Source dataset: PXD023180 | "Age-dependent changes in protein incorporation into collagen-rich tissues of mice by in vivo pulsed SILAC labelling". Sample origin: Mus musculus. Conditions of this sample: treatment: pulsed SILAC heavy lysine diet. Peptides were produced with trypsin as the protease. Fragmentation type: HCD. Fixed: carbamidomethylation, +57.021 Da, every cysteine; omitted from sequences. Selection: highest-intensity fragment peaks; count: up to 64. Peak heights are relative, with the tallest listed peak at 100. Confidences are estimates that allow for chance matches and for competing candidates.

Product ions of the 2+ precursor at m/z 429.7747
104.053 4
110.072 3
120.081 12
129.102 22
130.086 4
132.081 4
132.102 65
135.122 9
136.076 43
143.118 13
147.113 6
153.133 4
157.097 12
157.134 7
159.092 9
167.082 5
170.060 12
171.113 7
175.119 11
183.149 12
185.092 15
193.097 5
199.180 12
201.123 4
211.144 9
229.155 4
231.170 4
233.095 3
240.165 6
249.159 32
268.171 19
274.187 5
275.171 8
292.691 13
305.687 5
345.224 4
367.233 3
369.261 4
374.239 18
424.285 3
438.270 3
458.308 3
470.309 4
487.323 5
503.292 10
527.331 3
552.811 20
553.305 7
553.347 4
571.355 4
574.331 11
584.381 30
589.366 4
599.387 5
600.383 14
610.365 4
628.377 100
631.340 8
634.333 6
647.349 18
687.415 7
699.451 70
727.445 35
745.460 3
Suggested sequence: RLVTTGVL [99%]
Modifications: none; Calculated mass: 857.5335 Da; Explained intensity: 38%; Backbone bonds with an ion: 5 of 7; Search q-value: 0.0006; Observed mass: 857.535 Da
Peaks accounted for: [(132.10, "y1"), (231.17, "y2"), (305.69, "b6-H2O 2+"), (369.26, "b3"), (470.31, "b4"), (553.35, "b5-H2O"), (571.36, "b5"), (600.38, "a6"), (610.37, "b6-H2O"), (628.38, "b6"), (699.45, "a7"), (727.45, "b7")]